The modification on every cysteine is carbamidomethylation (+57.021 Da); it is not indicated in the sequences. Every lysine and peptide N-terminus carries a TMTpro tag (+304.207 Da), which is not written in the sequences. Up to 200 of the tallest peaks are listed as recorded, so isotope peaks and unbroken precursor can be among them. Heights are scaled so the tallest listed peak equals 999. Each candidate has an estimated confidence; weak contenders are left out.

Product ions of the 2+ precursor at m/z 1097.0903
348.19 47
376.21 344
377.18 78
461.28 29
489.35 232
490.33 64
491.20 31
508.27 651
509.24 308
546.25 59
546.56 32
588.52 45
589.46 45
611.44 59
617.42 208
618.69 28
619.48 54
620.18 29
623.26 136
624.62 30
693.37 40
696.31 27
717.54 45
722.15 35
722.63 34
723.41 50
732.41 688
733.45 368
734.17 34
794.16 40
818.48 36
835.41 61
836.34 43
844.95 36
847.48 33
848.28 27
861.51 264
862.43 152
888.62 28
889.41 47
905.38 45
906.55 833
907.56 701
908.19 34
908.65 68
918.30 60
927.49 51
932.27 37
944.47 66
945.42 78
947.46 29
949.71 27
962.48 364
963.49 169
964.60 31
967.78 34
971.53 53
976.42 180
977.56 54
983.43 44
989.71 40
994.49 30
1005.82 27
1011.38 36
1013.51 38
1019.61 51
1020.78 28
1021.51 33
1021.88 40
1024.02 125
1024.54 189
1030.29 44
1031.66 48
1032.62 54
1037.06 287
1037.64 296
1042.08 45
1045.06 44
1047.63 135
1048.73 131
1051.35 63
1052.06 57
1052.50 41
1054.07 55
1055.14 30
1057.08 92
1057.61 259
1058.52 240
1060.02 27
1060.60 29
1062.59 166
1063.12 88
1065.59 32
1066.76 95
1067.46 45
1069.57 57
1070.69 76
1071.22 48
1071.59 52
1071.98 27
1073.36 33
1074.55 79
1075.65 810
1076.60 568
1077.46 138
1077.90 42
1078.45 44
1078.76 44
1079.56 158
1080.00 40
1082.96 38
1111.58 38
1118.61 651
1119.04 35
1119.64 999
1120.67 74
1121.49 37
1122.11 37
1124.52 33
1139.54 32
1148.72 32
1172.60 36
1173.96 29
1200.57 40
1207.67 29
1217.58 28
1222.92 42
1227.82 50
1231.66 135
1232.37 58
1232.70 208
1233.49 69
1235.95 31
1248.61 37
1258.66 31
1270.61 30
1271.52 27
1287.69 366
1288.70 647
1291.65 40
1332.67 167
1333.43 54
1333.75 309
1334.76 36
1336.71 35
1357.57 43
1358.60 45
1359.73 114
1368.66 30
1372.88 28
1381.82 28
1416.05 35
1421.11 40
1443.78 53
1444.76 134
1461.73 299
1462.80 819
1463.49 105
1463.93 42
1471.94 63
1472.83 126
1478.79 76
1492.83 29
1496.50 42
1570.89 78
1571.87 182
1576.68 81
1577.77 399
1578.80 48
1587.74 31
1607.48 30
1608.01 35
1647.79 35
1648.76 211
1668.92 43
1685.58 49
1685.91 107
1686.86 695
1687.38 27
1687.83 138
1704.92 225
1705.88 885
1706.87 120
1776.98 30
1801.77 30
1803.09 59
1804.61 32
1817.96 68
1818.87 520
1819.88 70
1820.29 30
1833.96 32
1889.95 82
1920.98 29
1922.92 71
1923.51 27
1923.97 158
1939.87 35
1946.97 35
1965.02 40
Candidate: AIGADETLPDALVDFSVR (99%)
Formula: C91[13C]7H158N22[15N]2O32 | Precursor error: +0.5 ppm | Intensity explained: 37% | Bonds covered: 13 of 17 | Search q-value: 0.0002 | Protein: Mycothiol-dependent maleylpyruvate isomerase metal-binding domain-containing protein (KY5_6860, A0A291QJY3) | Organism: Streptomyces formicae
What each peak is: 348.19 a1; 376.21 b1; 377.18 b1 iso1; 461.28 a2; 489.35 b2; 508.27 y4; 589.46 a4; 617.42 b4; 623.26 y5; 732.41 b5; 733.45 b5 iso1; 818.48 y7-NH3; 835.41 y7; 861.51 b6; 862.43 b6 iso1; 906.55 y8; 944.47 b7-H2O; 962.48 b7; 963.49 b7 iso1; 1021.51 y9; 1047.63 a8; 1057.61 b8-H2O; 1075.65 b8; 1076.60 b8 iso1; 1118.61 y10; 1172.60 b9; 1231.66 y11; 1287.69 b10; 1332.67 y12; 1444.76 y13-NH3; 1461.73 y13; 1570.89 b13; 1576.68 y14; 1647.79 y15; 1685.91 b14; 1704.92 y16; 1817.96 y17

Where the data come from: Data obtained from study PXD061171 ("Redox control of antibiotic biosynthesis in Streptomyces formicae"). Sampled organism(s): Streptomyces formicae. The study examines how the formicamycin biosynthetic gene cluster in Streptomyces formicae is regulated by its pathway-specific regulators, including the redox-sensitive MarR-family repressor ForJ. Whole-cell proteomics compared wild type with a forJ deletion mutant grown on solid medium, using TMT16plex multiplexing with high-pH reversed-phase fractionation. Conditions of this sample: material: whole-cell biomass; medium: SFM agar; time: 5 days growth. Digestion protease: trypsin. The spectra come from Orbitrap Eclipse, and fragmentation was by CID. The fragment scans are low resolution (about ±0.5 m/z).